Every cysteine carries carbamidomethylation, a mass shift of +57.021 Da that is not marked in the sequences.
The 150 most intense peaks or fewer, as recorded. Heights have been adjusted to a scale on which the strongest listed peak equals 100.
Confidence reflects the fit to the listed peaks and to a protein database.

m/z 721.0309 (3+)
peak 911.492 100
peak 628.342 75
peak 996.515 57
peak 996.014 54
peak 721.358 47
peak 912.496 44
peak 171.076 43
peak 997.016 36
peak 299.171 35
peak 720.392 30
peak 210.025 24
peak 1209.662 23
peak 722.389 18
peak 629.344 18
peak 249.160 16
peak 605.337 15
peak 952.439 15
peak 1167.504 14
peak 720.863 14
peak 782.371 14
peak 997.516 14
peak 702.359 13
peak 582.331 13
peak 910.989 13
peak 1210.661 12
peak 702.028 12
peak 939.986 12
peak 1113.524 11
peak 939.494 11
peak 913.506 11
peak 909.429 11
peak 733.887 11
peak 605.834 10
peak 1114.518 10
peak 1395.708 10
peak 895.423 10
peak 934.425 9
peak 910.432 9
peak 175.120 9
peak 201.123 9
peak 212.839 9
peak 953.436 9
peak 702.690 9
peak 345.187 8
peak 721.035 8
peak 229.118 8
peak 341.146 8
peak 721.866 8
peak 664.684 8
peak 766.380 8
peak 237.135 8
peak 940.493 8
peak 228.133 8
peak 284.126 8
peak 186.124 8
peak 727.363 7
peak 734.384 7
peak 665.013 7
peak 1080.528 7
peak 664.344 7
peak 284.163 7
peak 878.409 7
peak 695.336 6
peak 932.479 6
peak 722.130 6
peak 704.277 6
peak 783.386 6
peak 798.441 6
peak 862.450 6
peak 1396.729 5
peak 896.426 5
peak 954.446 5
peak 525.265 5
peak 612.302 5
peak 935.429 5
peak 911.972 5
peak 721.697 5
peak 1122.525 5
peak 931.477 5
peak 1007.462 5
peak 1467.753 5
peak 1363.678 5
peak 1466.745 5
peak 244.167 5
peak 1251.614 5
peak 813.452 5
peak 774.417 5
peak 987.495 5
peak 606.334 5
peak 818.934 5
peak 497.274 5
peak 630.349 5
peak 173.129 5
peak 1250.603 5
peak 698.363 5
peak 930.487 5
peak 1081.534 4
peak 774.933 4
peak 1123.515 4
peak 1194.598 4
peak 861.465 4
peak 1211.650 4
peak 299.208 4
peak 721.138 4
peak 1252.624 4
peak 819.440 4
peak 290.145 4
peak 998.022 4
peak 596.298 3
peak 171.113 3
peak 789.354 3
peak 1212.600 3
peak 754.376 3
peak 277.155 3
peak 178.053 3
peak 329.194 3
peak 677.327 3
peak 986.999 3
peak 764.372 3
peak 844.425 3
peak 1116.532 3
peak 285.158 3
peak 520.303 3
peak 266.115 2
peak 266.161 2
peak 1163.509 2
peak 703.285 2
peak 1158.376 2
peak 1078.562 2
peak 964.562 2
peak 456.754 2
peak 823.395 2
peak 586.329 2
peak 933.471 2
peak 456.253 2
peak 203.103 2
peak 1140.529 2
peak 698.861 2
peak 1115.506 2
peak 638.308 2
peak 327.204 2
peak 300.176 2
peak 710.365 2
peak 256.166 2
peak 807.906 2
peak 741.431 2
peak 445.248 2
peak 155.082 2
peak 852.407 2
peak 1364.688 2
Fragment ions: 175.120 is y1+ +R; 345.187 is y3+ +P(+15.99)G; 628.342 is y6+ +P(+15.99)GL; 741.431 is y7+ +I; 798.441 is y8+ +G; 911.492 is y9+ +P(+15.99); 456.253 is y9++; 520.303 is y10++ +K; 1209.662 is y12+ +P(+15.99)G; 605.337 is y12++; 1395.708 is y14+ +GE; 698.363 is y14++; 1466.745 is y15+ +A; 733.887 is y15++; 818.934 is y17++ +GL; 862.450 is y18++ +S; 910.989 is y19++ +P; 939.494 is y20++ +G; 996.014 is y21++ +P(+15.99); 664.344 is y21+++; 702.028 is y22+++ +P(+15.99); 171.076 is b2+ +GP(+15.99); 284.126 is b3+ +P(+15.99); 341.146 is b4+ +G; 695.336 is b8+; 766.380 is b9+ +A; 823.395 is b10+ +G; 952.439 is b11+ +E; 1122.525 is b13+ +P(+15.99)G; 1250.603 is b14+ +K; 1363.678 is b15+ +P(+15.99); 852.407 is b19++; 930.487 is y20-H2O++; 986.999 is y21-H2O++; 987.495 is y21-NH3++; 266.115 is b3-H2O+; 677.327 is b8-H2O+; 934.425 is b11-H2O+; 721.035 is precursor+++; 155.082 is int(GP); 171.113 is int(GL); 186.124 is int(GK); 284.163 is int(P(+15.99)GI); 299.171 is int(P(+15.99)GK); 525.265 is int(P(+15.99)GPSGL); 300.176 is int(P(+15.99)GK) iso1; 456.754 is y9++ iso1; 605.834 is y12++ iso1; 606.334 is y12++ iso2; 629.344 is y6+ iso1; 630.349 is y6+ iso2; 664.684 is y21+++ iso1; 665.013 is y21+++ iso2; 698.861 is y14++ iso1; 702.359 is y22+++ iso1; 702.690 is y22+++ iso2; 734.384 is y15++ iso1; 819.440 is y17++ iso1; 912.496 is y9+ iso1; 913.506 is y9+ iso2; 935.429 is b11-H2O+ iso1; 953.436 is b11+ iso1; 954.446 is b11+ iso2; 996.515 is y21++ iso1; 997.016 is y21++ iso2; 997.516 is y21++ iso3; 1210.661 is y12+ iso1; 1251.614 is b14+ iso1; 1252.624 is b14+ iso2; 1364.688 is b15+ iso1; 1467.753 is y15+ iso1
Suggested sequence: GP(+15.99)P(+15.99)GPSGLAGEP(+15.99)GKP(+15.99)GIP(+15.99)GLP(+15.99)GR, probability 0.75
Measured neutral mass: 2160.071 Da

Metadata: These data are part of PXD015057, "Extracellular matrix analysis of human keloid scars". Sample: Homo sapiens. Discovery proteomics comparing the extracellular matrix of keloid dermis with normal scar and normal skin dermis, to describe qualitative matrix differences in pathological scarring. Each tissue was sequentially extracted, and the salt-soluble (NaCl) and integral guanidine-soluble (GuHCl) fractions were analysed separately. Sample details: material: dermis (de-epithelialized skin); extract: 0.5 M sodium chloride (loosely bound ECM fraction). Proteins were cut into peptides with trypsin. Instrument: Q Exactive.